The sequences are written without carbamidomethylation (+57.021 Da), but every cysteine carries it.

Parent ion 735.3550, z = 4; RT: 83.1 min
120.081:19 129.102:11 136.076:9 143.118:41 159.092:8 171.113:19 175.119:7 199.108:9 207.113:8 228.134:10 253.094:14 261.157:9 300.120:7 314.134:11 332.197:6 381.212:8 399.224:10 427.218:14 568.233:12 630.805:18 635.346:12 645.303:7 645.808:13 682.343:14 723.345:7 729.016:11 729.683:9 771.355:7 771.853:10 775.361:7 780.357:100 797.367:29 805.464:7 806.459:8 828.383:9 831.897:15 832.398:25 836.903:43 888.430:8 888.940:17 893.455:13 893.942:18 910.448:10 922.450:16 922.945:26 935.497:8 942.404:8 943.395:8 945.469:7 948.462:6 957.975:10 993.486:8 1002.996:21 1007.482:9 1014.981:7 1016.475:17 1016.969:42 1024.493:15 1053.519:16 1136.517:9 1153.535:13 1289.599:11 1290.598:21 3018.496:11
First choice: DHSVEPLRDPNPSDILENLDDSVFSK
Certainty: fairly high, 90%
Elemental formula: C126H196N34O47
Monoisotopic mass: 2937.3992 Da
Share of listed intensity explained: 44%
Cleavages seen: 12 of 25
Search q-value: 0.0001
Protein match: Male-specific lethal 1 homolog (Msl1, Q6PDM1)
Residues: 482-507
Organism: Mus musculus
Precursor neutral mass: 2937.391 Da
Identified fragments:
120.081 19 imm. F
129.102 11 y1-H2O
136.076 9 ?
143.118 41 ?
159.092 8 ?
171.113 19 ?
175.119 7 ?
199.108 9 ?
207.113 8 ?
228.134 10 int NL
253.094 14 b2
261.157 9 ?
300.120 7 int PSD
314.134 11 ?
332.197 6 ?
381.212 8 y3
399.224 10 ?
427.218 14 ?
568.233 12 b5
630.805 18 b11++
635.346 12 ?
645.303 7 ?
645.808 13 ?
682.343 14 y6
723.345 7 ?
729.016 11 ?
729.683 9 ?
771.355 7 b14-H2O++
771.853 10 b14-NH3++
775.361 7 ?
780.357 100 b14++
797.367 29 y7
805.464 7 ?
806.459 8 ?
828.383 9 b15-NH3++
831.897 15 ?
832.398 25 ?
836.903 43 b15++
888.430 8 y16-NH3++
888.940 17 ?
893.455 13 b16++
893.942 18 ?
910.448 10 y8
922.450 16 ?
922.945 26 ?
935.497 8 ?
942.404 8 ?
943.395 8 ?
945.469 7 y17++
948.462 6 ?
957.975 10 b17++
993.486 8 ?
1002.996 21 ?
1007.482 9 y9-NH3
1014.981 7 b18++
1016.475 17 ?
1016.969 42 ?
1024.493 15 y9
1053.519 16 ?
1136.517 9 y10-NH3
1153.535 13 y10
1289.599 11 ?
1290.598 21 ?
3018.496 11 ?

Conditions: Source organism: Mus musculus. The study asks how loss of TNFα in muscle affects myoblast differentiation and which proteins in the TNFα pathway change. Primary myoblasts from floxed control and TNFα conditional knockout mice were differentiated for 2 days, and their nuclear and cytoplasmic proteins were profiled separately. The sample: material: primary myoblasts; genotype: floxed control (Tnf flox); time: 2 days differentiation; extract: nuclear protein fraction. The protein sample was treated with trypsin for digestion. Instrument = Orbitrap Exploris 480; fragmentation = HCD.